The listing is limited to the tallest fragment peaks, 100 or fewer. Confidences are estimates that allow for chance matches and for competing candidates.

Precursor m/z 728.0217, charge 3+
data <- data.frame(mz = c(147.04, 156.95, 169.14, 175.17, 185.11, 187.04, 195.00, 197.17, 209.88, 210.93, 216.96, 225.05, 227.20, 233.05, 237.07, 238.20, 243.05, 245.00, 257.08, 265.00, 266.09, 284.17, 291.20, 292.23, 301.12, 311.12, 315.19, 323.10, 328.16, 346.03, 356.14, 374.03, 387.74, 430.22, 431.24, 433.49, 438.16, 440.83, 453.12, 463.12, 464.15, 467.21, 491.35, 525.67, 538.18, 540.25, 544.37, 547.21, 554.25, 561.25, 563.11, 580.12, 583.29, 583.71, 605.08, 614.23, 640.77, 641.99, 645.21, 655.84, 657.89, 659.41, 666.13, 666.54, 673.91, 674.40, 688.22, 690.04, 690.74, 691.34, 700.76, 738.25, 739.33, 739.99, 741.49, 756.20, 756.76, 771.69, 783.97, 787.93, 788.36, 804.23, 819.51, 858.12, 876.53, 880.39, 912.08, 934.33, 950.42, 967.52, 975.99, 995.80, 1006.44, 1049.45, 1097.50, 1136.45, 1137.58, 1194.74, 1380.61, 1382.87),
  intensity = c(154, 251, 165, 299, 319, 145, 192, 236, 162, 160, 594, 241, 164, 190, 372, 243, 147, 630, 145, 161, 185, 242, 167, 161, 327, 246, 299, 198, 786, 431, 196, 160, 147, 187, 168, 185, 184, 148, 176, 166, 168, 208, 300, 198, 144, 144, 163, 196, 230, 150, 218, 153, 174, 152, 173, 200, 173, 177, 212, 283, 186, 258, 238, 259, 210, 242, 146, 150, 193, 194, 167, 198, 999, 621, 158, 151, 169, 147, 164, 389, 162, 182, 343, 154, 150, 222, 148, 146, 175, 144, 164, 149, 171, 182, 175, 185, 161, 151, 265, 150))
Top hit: DETYVPPPFSDDKFIFHK
Posterior probability: 99%
Competing matches: none close
Formula: C104H144N22O30
Theoretical neutral mass: 2181.0419 Da
Precursor error: +0.6 ppm
Intensity explained: 26%
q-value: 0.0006
Neutral mass: 2181.043 Da
Termini: one end was not made by the enzyme
Residues the ladder does not order: D1-E2, Y4-V5, P8-F9
Peaks accounted for: 147.04 y1; 216.96 a2; 245.00 b2; 266.09 y2-H2O; 284.17 y2; 346.03 b3; 544.37 y4; 690.74 y11²⁺; 691.34 y5; 739.33 y12²⁺; 787.93 y13²⁺; 819.51 y6; 876.53 b15²⁺; 934.33 y7; 950.42 b16²⁺; 1049.45 y8; 1136.45 y9; 1137.58 y9+i; 1380.61 y11

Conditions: Protein cleavage by trypsin. Frag. method: HCD. MS2 resolution: low (0.5 m/z tolerance).